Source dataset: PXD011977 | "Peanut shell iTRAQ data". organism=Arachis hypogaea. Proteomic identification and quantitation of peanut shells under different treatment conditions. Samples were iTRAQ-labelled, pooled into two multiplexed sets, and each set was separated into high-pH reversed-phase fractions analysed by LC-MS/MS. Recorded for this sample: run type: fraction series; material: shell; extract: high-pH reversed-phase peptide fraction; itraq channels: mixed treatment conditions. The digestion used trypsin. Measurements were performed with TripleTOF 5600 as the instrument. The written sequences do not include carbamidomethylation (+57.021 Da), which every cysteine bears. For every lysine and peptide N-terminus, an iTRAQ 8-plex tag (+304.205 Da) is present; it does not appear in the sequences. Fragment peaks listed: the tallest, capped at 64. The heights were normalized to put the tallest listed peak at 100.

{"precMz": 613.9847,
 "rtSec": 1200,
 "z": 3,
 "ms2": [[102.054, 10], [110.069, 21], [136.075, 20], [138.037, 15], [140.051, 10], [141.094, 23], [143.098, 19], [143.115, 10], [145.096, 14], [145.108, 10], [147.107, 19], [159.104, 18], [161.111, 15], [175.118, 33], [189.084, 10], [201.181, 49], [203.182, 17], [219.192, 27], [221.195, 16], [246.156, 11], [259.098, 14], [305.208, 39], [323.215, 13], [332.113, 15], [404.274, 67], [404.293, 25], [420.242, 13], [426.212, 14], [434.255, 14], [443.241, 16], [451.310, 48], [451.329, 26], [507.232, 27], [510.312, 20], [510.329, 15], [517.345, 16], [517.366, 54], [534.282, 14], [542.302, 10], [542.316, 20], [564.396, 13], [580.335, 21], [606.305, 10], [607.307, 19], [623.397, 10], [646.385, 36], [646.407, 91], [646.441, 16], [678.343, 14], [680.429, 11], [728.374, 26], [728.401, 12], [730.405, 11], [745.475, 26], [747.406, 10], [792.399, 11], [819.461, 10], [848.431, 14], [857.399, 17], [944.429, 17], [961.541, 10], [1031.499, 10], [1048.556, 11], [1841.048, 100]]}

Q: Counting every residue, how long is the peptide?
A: Peptide length = 14 residues.

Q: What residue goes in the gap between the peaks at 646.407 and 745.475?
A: A residue mass of 99.068, that of valine (V), matches the observed gap of 99.068.

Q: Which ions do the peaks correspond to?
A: y1 +R 175.118 | y2 +A 246.156 | y4 +NM[Oxidation] 507.232 | y5 +V 606.305 | b1 +V 404.274 | b2 +L 517.366 | b3 +E 646.407 | b4 +V 745.475 | y5-CH4SO 542.302 | imm. E 102.054

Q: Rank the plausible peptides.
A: VLEVSSEDAVNM[Oxidation]AR [0.99]

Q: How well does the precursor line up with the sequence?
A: Calculated m/z 613.9856 implies an error of -1.5 ppm.